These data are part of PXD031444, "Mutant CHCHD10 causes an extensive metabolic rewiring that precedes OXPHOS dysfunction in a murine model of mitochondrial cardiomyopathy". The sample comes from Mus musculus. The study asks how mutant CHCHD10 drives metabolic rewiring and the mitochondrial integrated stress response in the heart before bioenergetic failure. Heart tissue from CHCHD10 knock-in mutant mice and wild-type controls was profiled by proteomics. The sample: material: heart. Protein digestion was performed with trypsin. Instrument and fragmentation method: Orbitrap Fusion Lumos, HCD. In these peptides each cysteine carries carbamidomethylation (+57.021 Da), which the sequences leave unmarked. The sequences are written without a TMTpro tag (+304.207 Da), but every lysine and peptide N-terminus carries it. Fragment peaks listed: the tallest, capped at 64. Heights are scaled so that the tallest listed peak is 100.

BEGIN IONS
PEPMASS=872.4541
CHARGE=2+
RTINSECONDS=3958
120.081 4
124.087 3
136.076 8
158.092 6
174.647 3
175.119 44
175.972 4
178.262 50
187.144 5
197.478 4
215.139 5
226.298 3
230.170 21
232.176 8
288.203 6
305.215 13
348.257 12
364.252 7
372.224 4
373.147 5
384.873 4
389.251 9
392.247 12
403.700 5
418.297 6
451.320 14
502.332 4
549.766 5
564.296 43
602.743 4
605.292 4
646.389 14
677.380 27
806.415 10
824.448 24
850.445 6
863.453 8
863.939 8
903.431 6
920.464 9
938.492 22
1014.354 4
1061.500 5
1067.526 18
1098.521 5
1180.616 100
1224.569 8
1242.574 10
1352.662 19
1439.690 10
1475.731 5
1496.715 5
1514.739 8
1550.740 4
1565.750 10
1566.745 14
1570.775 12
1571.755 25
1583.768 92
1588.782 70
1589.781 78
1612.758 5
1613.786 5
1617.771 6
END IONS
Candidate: SGDLFNCGSLTIR - secure, 99%
PTMs: only the fixed ones | Calculated mass: 1742.8946 Da | Cleavages seen: 10 of 12 | Organism: Mus musculus | Observed mass: 1742.894 Da | Residues whose order the peaks leave open: G2-D3, G8-S9
Peak annotations: 175.119 -> y1, 288.203 -> y2, 389.251 -> y3, 502.332 -> y4, 646.389 -> y6, 806.415 -> y7, 920.464 -> y8, 1067.526 -> y9, 1180.616 -> y10, 1352.662 -> y12, 392.247 -> b1, 564.296 -> b3, 677.380 -> b4, 824.448 -> b5, 938.492 -> b6, 1098.521 -> b7, 1242.574 -> b9, 158.092 -> y1-NH3, 372.224 -> y3-NH3, 903.431 -> y8-NH3, 1224.569 -> b9-H2O, 1439.690 -> b11-NH3, 364.252 -> a1, 863.453 -> prec-H2O 2+, 863.939 -> prec-NH3 2+, 187.144 -> int(LT-CO), 215.139 -> int(LT), 120.081 -> immonium F, 305.215 -> tag ion